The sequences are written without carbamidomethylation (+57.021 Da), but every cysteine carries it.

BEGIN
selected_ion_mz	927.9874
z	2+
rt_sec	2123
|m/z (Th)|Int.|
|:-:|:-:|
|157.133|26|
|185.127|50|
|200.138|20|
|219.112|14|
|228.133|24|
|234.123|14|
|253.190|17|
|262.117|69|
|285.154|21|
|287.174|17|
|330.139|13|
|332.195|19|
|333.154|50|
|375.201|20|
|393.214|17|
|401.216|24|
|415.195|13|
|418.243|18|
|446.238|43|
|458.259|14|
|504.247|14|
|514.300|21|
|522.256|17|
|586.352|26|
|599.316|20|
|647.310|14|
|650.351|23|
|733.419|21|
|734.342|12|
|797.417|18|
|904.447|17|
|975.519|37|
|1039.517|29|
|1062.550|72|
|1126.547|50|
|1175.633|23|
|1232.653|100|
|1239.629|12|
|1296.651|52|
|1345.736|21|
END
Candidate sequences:
* IAFNLGLSGNAFKEM(+15.99)VK, probability 99%
Modifications: oxidation on M15
Chemical formula: C84H135N21O24S
Error: -5.8 ppm
Cleavages seen: 11 of 16
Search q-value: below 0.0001
Residues whose order the peaks leave open: I1-A2, G9-A11, M15-K17
Fragment annotation: 393.214 -> y3, 522.256 -> y4, 650.351 -> y5, 797.417 -> y6, 1039.517 -> y9, 1126.547 -> y10, 1239.629 -> y11, 1296.651 -> y12, 185.127 -> b2, 332.195 -> b3, 446.238 -> b4, 375.201 -> y3-H2O, 458.259 -> y4-CH4SO, 504.247 -> y4-H2O, 586.352 -> y5-CH4SO, 733.419 -> y6-CH4SO, 975.519 -> y9-CH4SO, 1062.550 -> y10-CH4SO, 1175.633 -> y11-CH4SO, 1232.653 -> y12-CH4SO, 1345.736 -> y13-CH4SO, 599.316 -> b6-NH3, 157.133 -> a2, 418.243 -> a4, 285.154 -> int(NLG), 330.139 -> int(SGNA), 333.154 -> int(AFN)

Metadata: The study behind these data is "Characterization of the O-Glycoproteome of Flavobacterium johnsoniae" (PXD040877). Source organism: Flavobacterium johnsoniae UW101. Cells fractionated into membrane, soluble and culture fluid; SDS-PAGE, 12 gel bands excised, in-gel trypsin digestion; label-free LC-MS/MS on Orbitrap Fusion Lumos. Sample details: strain: UW101; material: soluble fraction; extract: SDS-PAGE gel bands, trypsin digest. The proteins had been digested by trypsin. For these measurements the instrument was Orbitrap Fusion Lumos.